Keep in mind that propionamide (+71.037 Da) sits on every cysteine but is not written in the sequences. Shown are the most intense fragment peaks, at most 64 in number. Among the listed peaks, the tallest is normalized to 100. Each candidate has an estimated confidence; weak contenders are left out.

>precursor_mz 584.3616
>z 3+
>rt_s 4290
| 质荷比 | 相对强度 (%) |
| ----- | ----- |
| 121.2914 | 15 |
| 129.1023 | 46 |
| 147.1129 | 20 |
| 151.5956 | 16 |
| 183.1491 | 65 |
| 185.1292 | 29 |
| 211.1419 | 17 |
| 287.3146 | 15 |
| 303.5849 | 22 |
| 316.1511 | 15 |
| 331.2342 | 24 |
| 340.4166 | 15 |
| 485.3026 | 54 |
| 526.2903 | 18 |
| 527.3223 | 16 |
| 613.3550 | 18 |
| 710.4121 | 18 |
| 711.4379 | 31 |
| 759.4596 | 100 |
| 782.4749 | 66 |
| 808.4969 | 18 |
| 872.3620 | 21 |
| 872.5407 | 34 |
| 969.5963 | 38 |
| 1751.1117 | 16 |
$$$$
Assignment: IAAKLDVAPISDIIAIK - 90%
Modified residues: none
Precursor mass error: +1.5 ppm
Intensity explained: 74%
Bond coverage: 7 of 16
From protein: Electron transfer flavoprotein subunit alpha, mitochondrial (ETFA, Q2KJE4)
Protein positions: 123-139
Precursor neutral mass: 1750.063 Da
Marked peaks: 147.1129: y1 | 331.2342: y3 | 759.4596: y7 | 872.5407: y8 | 969.5963: y9 | 485.3026: y9^2 | 185.1292: b2 | 711.4379: b7 | 782.4749: b8 | 129.1023: y1-18 | 183.1491: internal-PI-28 | 211.1419: internal-PI | 316.1511: internal-ISD | 526.2903: internal-PISDI

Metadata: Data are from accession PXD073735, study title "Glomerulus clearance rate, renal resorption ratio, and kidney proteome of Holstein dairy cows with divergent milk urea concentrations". Source organism: Bos taurus. Enzyme used for proteolysis: trypsin. Measurements were performed with Q Exactive HF as the instrument.